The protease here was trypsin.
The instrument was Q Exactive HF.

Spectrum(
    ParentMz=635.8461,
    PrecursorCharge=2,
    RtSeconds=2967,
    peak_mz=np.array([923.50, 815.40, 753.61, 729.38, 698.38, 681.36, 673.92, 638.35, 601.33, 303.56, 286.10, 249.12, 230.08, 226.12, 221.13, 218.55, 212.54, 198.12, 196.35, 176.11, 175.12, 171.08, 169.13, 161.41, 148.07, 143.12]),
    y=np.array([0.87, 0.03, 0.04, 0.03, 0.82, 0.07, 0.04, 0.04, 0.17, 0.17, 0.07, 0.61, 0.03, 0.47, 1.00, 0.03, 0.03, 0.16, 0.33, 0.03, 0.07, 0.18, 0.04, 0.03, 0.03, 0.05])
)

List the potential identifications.
TFVPQPPSLER
Certainty: 99%

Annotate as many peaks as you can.
175.12 (y1) | 601.33 (y5) | 698.38 (y6) | 923.50 (y8) | 249.12 (b2) | 681.36 (y6-NH3) | 221.13 (a2) | 198.12 (int. PQ-CO) | 226.12 (int. PQ)